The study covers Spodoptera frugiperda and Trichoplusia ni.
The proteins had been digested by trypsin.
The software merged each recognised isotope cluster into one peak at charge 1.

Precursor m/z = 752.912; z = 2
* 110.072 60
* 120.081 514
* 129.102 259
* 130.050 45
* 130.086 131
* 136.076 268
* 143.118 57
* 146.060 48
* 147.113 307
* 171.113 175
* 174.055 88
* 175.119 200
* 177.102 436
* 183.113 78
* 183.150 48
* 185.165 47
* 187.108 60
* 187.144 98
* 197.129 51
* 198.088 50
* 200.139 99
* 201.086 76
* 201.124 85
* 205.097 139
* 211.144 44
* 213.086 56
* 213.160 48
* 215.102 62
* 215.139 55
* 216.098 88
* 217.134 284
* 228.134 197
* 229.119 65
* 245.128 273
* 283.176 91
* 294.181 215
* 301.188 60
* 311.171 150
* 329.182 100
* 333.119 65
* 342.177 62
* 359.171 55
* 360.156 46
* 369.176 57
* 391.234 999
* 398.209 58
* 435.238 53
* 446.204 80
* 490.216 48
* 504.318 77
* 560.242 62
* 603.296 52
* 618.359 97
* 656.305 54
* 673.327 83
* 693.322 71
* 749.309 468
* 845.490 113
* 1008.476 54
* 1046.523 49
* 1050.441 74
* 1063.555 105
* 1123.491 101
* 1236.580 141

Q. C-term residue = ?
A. The residue is lysine (K).

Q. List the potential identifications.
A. LGGTLW[Dioxidation]NINIPFK
Posterior probability: 0.90
Other possibilities: none close

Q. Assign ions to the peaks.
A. 120.081 imm(F); 129.102 y1-H2O; 130.086 y1-NH3; 143.118 a2; 147.113 y1; 171.113 b2; 183.150 IP-CO internal; 187.144 TL-CO internal; 197.129 TL-H2O internal; 198.088 GGT-H2O internal; 200.139 a3; 211.144 IP internal; 215.139 TL internal; 216.098 GGT internal; 217.134 PF-CO internal; 228.134 b3; 245.128 PF internal; 294.181 y2; 301.188 a4; 311.171 b4-H2O; 329.182 b4; 333.119 W[Dioxidation]N internal; 342.177 NIN internal; 391.234 y3; 446.204 LW[Dioxidation]N internal; 504.318 y4; 618.359 y5; 845.490 y7; 1046.523 y8-NH3; 1063.555 y8